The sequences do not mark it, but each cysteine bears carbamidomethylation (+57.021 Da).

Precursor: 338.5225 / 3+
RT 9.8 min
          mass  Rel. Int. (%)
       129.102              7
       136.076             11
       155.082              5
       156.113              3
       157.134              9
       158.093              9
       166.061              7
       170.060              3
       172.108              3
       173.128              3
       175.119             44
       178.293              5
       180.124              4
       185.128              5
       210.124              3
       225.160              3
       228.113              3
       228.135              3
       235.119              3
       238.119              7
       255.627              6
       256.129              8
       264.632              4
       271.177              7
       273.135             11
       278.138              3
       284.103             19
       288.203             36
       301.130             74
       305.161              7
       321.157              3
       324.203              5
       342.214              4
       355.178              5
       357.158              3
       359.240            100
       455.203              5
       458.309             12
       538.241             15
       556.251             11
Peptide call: YHPGTVALR
ID confidence: secure, 99%
Mods: none | Elemental formula: C46H72N14O12 | Theoretical neutral mass: 1012.5454 Da | Precursor mass error: +0.3 ppm | Bond coverage: 6 of 8 | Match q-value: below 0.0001 | Protein's organism: Mus musculus | Precursor neutral mass: 1012.546 Da | Order not shown by the fragments: Y1-H2, P3-G4
Matched peaks: 136.076 -> imm. Y, 155.082 -> int. PG, 157.134 -> int. AL-28, 158.093 -> y1-17, 175.119 -> y1, 180.124 -> y3^2, 185.128 -> int. AL, 235.119 -> int. HP, 238.119 -> int. PGT-18, 256.129 -> int. PGT, 271.177 -> y2-17, 273.135 -> a2, 288.203 -> y2, 301.130 -> b2, 342.214 -> y3-17, 359.240 -> y3, 455.203 -> b4, 458.309 -> y4, 538.241 -> b5-18, 556.251 -> b5

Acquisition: Taxonomy: Mus musculus. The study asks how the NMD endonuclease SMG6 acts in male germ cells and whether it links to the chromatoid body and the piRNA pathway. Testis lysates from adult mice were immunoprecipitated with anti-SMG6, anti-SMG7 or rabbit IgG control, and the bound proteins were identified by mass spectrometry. Sample details: material: chromatoid body from testis; genotype: control (Smg6 floxed, Ngn3-Cre negative); extract: DDX4 immunoprecipitation (chromatoid body isolation). enzyme=trypsin. These are HCD spectra acquired on LTQ Orbitrap Elite.